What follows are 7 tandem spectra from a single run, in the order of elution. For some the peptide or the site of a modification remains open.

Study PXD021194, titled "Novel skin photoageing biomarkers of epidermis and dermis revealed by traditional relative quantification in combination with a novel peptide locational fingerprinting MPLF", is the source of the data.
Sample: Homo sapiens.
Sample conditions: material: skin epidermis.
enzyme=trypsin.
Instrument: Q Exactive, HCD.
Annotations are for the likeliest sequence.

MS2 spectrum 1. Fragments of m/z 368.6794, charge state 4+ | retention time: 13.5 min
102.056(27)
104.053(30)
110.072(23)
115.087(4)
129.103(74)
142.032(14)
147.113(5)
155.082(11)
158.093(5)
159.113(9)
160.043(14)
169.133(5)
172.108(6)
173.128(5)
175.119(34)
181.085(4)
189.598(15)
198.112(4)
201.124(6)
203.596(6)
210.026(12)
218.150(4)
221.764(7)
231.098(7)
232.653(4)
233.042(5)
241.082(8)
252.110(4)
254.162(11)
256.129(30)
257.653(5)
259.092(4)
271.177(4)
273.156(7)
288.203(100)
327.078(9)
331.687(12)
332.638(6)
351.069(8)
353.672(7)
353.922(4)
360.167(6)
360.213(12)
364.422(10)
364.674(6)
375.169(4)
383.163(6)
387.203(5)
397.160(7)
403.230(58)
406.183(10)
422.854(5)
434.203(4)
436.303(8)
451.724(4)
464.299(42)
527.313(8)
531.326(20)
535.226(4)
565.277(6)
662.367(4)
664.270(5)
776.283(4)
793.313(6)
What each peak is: 102.056 immonium E; 104.053 immonium M; 110.072 immonium H; 158.093 y1-NH3; 172.108 b1; 175.119 y1; 203.596 b3-NH3(2+); 231.098 int EE-CO; 241.082 int EE-H2O; 252.110 int NH; 257.653 y4-NH3(2+); 259.092 int EE; 271.177 y2-NH3; 288.203 y2; 331.687 y5(2+); 332.638 b5-NH3(2+); 364.422 precursor-NH3(4+); 364.674 precursor-NH3(4+) isotope; 375.169 int MKD; 387.203 y6-H2O(2+); 397.160 b6-NH3(2+); 403.230 y3; 406.183 b3-NH3; 434.203 y10(3+); 451.724 y7-H2O(2+); 531.326 y4; 535.226 b4-NH3; 662.367 y5; 664.270 b5-NH3; 793.313 b6-NH3
Putative IDs:
#1 [+43.0058]-KNHEEEMKDLR, probability 80%
Neutral mass: 1470.688 Da

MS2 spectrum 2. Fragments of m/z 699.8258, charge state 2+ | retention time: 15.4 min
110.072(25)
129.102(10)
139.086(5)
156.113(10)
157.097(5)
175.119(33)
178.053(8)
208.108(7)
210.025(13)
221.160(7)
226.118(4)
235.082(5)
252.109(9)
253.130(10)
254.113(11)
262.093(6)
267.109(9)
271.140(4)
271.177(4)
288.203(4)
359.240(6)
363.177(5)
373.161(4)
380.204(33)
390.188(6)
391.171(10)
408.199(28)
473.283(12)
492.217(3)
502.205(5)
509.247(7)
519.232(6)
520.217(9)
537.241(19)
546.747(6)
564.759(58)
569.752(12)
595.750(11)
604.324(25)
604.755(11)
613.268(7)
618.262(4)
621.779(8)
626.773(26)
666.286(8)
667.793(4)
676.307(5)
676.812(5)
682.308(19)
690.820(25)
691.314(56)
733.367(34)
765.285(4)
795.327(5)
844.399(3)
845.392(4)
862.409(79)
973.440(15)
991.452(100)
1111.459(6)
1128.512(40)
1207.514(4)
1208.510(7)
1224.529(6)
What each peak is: 110.072 immonium H; 129.102 a1; 157.097 b1; 175.119 y1; 252.109 int NH; 253.130 b2-H2O; 254.113 b2-NH3; 267.109 int HE; 271.140 b2; 271.177 y2-NH3; 288.203 y2; 359.240 y3; 380.204 a3; 390.188 b3-H2O; 391.171 b3-NH3; 408.199 b3; 473.283 y4; 509.247 a4; 519.232 b4-H2O; 520.217 b4-NH3; 537.241 b4; 564.759 y9(2+); 604.324 y5; 613.268 y10-NH3(2+); 621.779 y10(2+); 666.286 b5; 690.820 precursor-H2O(2+); 691.314 precursor-NH3(2+); 733.367 y6; 795.327 b6; 844.399 y7-H2O; 862.409 y7; 973.440 y8-H2O; 991.452 y8; 1128.512 y9; 1207.514 b10-NH3; 1224.529 b10
Putative IDs:
#1 [+27.9949]-KNHEEEMNALR, probability 90%
PTMs: formylation on the N-terminus
Matched intensity: 78%
Neutral mass: 1397.637 Da
Residues whose order the peaks leave open: none

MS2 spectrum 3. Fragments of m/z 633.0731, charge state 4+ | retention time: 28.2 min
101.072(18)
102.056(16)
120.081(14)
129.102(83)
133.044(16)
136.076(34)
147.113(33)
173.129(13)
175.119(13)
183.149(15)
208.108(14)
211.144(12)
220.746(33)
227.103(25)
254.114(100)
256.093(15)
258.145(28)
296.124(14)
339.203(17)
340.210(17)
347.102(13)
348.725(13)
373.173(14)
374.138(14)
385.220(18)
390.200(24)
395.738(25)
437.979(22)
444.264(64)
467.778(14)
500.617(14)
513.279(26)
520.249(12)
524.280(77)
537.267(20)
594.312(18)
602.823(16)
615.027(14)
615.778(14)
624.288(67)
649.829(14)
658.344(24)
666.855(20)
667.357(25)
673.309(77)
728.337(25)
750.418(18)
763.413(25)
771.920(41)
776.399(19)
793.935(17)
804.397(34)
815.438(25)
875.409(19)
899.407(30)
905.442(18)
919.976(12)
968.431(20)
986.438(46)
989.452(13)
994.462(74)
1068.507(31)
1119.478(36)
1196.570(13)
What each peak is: 101.072 immonium Q; 102.056 immonium E; 133.044 immonium C(cam); 175.119 y1; 385.220 b3; 395.738 y7(2+); 444.264 y8(2+); 513.279 b4; 524.280 y9(2+); 658.344 y11-NH3(2+); 666.855 y11(2+); 667.357 y11(2+) isotope; 673.309 b5; 763.413 y13-NH3(2+); 771.920 y13(2+); 815.438 y14(2+); 899.407 b7; 919.976 y16-NH3(2+); 968.431 b8-H2O; 986.438 b8; 1196.570 b10
Putative IDs:
#1 RLDQC[+57.0215]PESPLQ[+0.9840]RC[+57.0215]PPPAPRPR with an M+1 precursor, probability 90%
PTMs: carbamidomethylation on C5, deamidation on Q11 and carbamidomethylation on C13
Matched intensity: 37%
Neutral mass: 2528.263 Da (M+1 peak)
Residues whose order the peaks leave open: R1-D3, P6-E7, P9-L10, Q11-R12, P15-P20

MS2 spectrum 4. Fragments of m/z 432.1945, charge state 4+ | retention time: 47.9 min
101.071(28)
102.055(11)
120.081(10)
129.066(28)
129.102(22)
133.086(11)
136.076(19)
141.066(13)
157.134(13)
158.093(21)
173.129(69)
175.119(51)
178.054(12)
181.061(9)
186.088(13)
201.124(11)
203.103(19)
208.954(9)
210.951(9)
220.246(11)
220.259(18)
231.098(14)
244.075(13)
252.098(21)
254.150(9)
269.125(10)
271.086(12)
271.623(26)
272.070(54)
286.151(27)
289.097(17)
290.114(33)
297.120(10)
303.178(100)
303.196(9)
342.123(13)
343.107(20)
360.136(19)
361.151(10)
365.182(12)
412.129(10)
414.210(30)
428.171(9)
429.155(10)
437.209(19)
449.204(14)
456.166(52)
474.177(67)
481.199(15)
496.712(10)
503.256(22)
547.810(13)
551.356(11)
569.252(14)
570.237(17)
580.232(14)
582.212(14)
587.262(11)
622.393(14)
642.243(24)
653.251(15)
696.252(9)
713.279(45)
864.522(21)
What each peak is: 101.071 a1; 102.055 immonium E; 158.093 y1-NH3; 175.119 y1; 186.088 int AN; 271.086 b2-H2O; 272.070 b2-NH3; 286.151 y2-NH3; 289.097 b2; 303.178 y2; 342.123 b3-H2O; 343.107 b3-NH3; 360.136 b3; 414.210 y3-H2O; 449.204 y8(2+); 456.166 b4-H2O; 474.177 b4; 503.256 y4; 569.252 b5-H2O; 570.237 b5-NH3; 587.262 b5; 642.243 y5; 696.252 y6-NH3; 713.279 y6
Putative IDs:
#1 QC[+57.0215]ANLQNAIADAEQR, carrying an aluminium ion in place of three protons (+23.958 Da) at an undetermined site, probability 90%
Neutral mass: 1724.749 Da

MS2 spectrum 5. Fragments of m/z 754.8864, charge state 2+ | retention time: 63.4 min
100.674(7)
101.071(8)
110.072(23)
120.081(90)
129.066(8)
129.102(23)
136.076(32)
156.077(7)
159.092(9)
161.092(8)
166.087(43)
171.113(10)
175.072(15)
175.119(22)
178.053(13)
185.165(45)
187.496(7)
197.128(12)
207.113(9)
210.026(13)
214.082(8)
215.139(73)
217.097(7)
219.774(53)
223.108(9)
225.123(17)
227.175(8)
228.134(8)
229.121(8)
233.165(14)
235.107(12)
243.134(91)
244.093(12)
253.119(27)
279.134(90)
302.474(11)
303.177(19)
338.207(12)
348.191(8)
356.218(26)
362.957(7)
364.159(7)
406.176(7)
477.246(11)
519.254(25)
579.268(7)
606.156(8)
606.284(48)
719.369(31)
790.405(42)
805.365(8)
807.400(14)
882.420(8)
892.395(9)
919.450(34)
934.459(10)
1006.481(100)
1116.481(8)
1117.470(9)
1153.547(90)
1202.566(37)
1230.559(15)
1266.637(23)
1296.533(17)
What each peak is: 101.071 immonium Q; 120.081 immonium F; 175.072 int SS; 175.119 y1; 207.113 int FS-CO; 215.139 a2; 217.097 int FS-H2O; 225.123 b2-H2O; 227.175 int LL; 235.107 int FS; 243.134 b2; 303.177 y2; 338.207 b3-H2O; 348.191 int LFS; 356.218 b3; 519.254 y4; 606.284 y5; 719.369 b6; 790.405 b7; 919.450 y8; 1006.481 y9; 1153.547 y10; 1266.637 y11
Putative IDs:
#1 ELLFSEAISSEQR, probability 99%
PTMs: none
Matched intensity: 54%
Neutral mass: 1507.758 Da
Residues whose order the peaks leave open: E1-L2, S10-E11

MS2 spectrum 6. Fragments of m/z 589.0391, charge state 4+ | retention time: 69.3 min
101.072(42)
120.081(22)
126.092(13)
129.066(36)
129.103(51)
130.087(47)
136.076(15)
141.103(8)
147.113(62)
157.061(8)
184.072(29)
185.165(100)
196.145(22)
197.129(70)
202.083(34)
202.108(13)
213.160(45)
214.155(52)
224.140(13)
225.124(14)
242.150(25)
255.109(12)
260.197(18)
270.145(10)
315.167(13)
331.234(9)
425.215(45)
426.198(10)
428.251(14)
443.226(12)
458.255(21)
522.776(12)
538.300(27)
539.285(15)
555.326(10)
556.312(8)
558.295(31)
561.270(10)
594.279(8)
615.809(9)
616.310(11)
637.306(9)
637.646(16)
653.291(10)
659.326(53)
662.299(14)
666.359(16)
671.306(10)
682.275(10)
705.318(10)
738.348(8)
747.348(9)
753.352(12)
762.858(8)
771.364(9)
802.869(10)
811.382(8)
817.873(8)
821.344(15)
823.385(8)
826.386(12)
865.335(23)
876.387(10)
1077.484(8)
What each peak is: 101.072 a1; 129.103 y1-H2O; 130.087 y1-NH3; 147.113 y1; 184.072 int SN-H2O; 202.083 int SN; 214.155 a2; 224.140 b2-H2O; 225.124 b2-NH3; 242.150 b2; 260.197 y2; 315.167 int ISN; 331.234 y3; 425.215 b4-H2O; 426.198 b4-NH3; 428.251 y4-NH3; 443.226 b4; 458.255 y8(2+); 522.776 y9(2+); 538.300 b5-H2O; 539.285 b5-NH3; 556.312 b5; 558.295 y10(2+); 637.646 y17(3+); 662.299 y12-H2O(2+); 666.359 b6-H2O; 671.306 y12(2+); 771.364 y14(2+); 826.386 y15-H2O(2+)
Putative IDs:
#1 QISNLQQSISDAEQRGENALK and an aluminium ion in place of three protons (+23.958 Da), position not fixed by the fragments, probability 90%
Neutral mass: 2352.127 Da

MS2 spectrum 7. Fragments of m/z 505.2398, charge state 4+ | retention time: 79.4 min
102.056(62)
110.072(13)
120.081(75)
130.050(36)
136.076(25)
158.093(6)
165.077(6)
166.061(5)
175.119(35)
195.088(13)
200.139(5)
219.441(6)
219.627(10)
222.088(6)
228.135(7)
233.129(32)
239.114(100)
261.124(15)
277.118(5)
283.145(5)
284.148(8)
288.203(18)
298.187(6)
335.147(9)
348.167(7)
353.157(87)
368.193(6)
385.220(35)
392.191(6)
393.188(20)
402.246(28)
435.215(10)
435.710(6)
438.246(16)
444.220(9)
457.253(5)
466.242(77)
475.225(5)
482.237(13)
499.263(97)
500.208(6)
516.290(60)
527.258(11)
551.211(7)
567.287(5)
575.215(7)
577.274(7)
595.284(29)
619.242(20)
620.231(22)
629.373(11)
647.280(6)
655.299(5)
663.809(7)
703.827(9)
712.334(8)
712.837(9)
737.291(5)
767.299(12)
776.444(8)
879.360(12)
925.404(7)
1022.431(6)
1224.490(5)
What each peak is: none made
Putative IDs: unassigned
Neutral mass: 2016.930 Da